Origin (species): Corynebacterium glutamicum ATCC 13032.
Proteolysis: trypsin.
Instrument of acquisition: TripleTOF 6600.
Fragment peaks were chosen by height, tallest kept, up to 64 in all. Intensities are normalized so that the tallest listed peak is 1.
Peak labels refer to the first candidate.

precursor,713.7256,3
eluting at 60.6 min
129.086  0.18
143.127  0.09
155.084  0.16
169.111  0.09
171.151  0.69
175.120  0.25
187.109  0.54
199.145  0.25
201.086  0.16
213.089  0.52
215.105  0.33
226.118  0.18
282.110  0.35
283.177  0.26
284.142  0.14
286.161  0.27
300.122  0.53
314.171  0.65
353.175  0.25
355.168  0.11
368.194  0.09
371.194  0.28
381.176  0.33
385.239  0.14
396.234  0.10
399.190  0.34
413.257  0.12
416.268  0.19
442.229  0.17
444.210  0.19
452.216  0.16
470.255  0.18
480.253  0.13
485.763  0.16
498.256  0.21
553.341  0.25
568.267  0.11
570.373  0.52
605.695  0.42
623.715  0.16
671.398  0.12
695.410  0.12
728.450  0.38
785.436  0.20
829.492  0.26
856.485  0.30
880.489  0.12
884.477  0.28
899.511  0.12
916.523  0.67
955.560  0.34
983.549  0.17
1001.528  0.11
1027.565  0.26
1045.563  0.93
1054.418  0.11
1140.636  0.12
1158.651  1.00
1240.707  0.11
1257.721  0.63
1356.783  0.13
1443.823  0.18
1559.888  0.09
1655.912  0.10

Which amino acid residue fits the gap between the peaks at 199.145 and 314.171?
A gap of 115.026 fits aspartate (D), residue mass 115.027.

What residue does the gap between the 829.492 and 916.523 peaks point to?
The gap comes to 87.031. The residue that fits is serine (S), residue mass 87.032.

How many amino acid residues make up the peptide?
21 amino acid residues.

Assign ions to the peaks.
171.151 → a2
175.120 → y1
187.109 → int SV
199.145 → b2
213.089 → int PD
215.105 → int VD
282.110 → int PDS-18
283.177 → int PGK
300.122 → int PDS
314.171 → b3
399.190 → int PDSV
498.256 → int PDSVV
553.341 → y5-17
570.373 → y5
728.450 → y7
829.492 → y8
916.523 → y9
1027.565 → y10-18
1045.563 → y10
1140.636 → y11-18
1158.651 → y11
1240.707 → y12-17
1257.721 → y12
1356.783 → y13
1443.823 → y14
1655.912 → y16

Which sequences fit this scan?
VVDVAPDSVVIESTGTPGKLR (high)

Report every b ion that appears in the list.
b2 and b3.

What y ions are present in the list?
y1, y5, y7, y8, y9, y10, y11, y12, y13, y14 and y16.